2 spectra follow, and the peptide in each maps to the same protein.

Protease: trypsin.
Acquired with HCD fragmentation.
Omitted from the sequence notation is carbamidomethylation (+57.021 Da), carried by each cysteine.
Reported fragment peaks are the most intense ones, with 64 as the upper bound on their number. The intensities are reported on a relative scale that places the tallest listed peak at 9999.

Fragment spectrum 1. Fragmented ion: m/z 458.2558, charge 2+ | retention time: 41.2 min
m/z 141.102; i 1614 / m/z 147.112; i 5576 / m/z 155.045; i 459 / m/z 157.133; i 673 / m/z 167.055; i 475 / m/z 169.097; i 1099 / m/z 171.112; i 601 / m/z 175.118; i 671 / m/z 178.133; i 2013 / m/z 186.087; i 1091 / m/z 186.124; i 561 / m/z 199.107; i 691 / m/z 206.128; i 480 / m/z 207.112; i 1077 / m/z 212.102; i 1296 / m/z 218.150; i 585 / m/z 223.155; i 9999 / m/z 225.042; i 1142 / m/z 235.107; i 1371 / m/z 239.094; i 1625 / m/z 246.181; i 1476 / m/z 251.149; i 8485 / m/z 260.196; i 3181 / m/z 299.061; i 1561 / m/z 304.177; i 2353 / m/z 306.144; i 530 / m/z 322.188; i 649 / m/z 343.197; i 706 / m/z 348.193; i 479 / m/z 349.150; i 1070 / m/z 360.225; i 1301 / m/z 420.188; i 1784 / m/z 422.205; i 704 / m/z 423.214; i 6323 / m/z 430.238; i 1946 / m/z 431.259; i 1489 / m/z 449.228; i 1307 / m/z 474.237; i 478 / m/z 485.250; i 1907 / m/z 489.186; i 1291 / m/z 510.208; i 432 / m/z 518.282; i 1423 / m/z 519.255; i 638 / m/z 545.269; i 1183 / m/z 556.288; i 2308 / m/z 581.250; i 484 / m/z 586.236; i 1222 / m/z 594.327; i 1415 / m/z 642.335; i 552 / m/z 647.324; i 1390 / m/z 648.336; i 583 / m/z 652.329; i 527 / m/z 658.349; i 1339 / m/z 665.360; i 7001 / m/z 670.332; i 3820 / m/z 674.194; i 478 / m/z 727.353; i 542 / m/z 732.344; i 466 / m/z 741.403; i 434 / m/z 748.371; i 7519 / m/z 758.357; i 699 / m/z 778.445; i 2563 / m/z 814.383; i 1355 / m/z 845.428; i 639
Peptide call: HLAYANVK
Estimated confidence: 0.99
Ions assigned:
m/z 141.102; i 1614; annotation ? / m/z 147.112; i 5576; annotation y1+ / m/z 155.045; i 459; annotation ? / m/z 157.133; i 673; annotation ? / m/z 167.055; i 475; annotation ? / m/z 169.097; i 1099; annotation ? / m/z 171.112; i 601; annotation ? / m/z 175.118; i 671; annotation ? / m/z 178.133; i 2013; annotation ? / m/z 186.087; i 1091; annotation internal-AN / m/z 186.124; i 561; annotation ? / m/z 199.107; i 691; annotation ? / m/z 206.128; i 480; annotation ? / m/z 207.112; i 1077; annotation internal-AY-CO / m/z 212.102; i 1296; annotation ? / m/z 218.150; i 585; annotation ? / m/z 223.155; i 9999; annotation a2+ / m/z 225.042; i 1142; annotation ? / m/z 235.107; i 1371; annotation internal-AY / m/z 239.094; i 1625; annotation ? / m/z 246.181; i 1476; annotation y2+ / m/z 251.149; i 8485; annotation b2+ / m/z 260.196; i 3181; annotation ? / m/z 299.061; i 1561; annotation ? / m/z 304.177; i 2353; annotation b3-H2O+ / m/z 306.144; i 530; annotation internal-AYA / m/z 322.188; i 649; annotation b3+ / m/z 343.197; i 706; annotation y3-NH3+ / m/z 348.193; i 479; annotation internal-LAY / m/z 349.150; i 1070; annotation internal-YAN / m/z 360.225; i 1301; annotation y3+ / m/z 420.188; i 1784; annotation internal-AYAN / m/z 422.205; i 704; annotation ? / m/z 423.214; i 6323; annotation ? / m/z 430.238; i 1946; annotation ? / m/z 431.259; i 1489; annotation y4+ / m/z 449.228; i 1307; annotation ? / m/z 474.237; i 478; annotation ? / m/z 485.250; i 1907; annotation b4+ / m/z 489.186; i 1291; annotation ? / m/z 510.208; i 432; annotation ? / m/z 518.282; i 1423; annotation ? / m/z 519.255; i 638; annotation ? / m/z 545.269; i 1183; annotation ? / m/z 556.288; i 2308; annotation b5+ / m/z 581.250; i 484; annotation ? / m/z 586.236; i 1222; annotation ? / m/z 594.327; i 1415; annotation y5+ / m/z 642.335; i 552; annotation a6+ / m/z 647.324; i 1390; annotation ? / m/z 648.336; i 583; annotation y6-NH3+ / m/z 652.329; i 527; annotation ? / m/z 658.349; i 1339; annotation ? / m/z 665.360; i 7001; annotation y6+ / m/z 670.332; i 3820; annotation b6+ / m/z 674.194; i 478; annotation ? / m/z 727.353; i 542; annotation ? / m/z 732.344; i 466; annotation ? / m/z 741.403; i 434; annotation ? / m/z 748.371; i 7519; annotation ? / m/z 758.357; i 699; annotation ? / m/z 778.445; i 2563; annotation y7+ / m/z 814.383; i 1355; annotation ? / m/z 845.428; i 639; annotation ?

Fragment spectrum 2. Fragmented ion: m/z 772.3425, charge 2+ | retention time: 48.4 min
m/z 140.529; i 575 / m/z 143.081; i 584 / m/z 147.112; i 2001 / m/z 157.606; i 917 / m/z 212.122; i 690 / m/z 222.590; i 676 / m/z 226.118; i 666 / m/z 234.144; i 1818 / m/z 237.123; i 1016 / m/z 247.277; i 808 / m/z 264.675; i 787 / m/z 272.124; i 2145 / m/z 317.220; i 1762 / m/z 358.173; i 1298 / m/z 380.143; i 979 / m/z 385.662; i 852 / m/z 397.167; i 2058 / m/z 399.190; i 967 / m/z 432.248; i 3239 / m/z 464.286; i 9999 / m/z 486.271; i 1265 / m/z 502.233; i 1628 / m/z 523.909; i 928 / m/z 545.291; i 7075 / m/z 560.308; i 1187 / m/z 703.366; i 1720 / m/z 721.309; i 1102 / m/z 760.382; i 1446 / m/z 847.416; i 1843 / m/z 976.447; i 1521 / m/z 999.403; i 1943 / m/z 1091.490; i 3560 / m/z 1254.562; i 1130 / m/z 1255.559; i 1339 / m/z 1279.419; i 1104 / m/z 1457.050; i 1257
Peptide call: STTYDESSQPDVSK
Estimated confidence: 0.99
Ions assigned:
m/z 140.529; i 575; annotation ? / m/z 143.081; i 584; annotation ? / m/z 147.112; i 2001; annotation y1+ / m/z 157.606; i 917; annotation ? / m/z 212.122; i 690; annotation ? / m/z 222.590; i 676; annotation ? / m/z 226.118; i 666; annotation ? / m/z 234.144; i 1818; annotation y2+ / m/z 237.123; i 1016; annotation ? / m/z 247.277; i 808; annotation ? / m/z 264.675; i 787; annotation ? / m/z 272.124; i 2145; annotation b3-H2O+ / m/z 317.220; i 1762; annotation ? / m/z 358.173; i 1298; annotation ? / m/z 380.143; i 979; annotation internal-TYD / m/z 385.662; i 852; annotation ? / m/z 397.167; i 2058; annotation ? / m/z 399.190; i 967; annotation internal-PDVS / m/z 432.248; i 3239; annotation ? / m/z 464.286; i 9999; annotation ? / m/z 486.271; i 1265; annotation ? / m/z 502.233; i 1628; annotation ? / m/z 523.909; i 928; annotation ? / m/z 545.291; i 7075; annotation y5+ / m/z 560.308; i 1187; annotation ? / m/z 703.366; i 1720; annotation ? / m/z 721.309; i 1102; annotation ? / m/z 760.382; i 1446; annotation y7+ / m/z 847.416; i 1843; annotation y8+ / m/z 976.447; i 1521; annotation y9+ / m/z 999.403; i 1943; annotation b9+ / m/z 1091.490; i 3560; annotation y10+ / m/z 1254.562; i 1130; annotation y11+ / m/z 1255.559; i 1339; annotation y11+ isotope / m/z 1279.419; i 1104; annotation ? / m/z 1457.050; i 1257; annotation ?

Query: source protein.
Porin (B9G79_16030, A0A1Z3NC01, Bdellovibrio bacteriovorus).

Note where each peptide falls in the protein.
STTYDESSQPDVSK (33-46), HLAYANVK (316-323).

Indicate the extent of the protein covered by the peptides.
22 of the 349 residues, or 6%.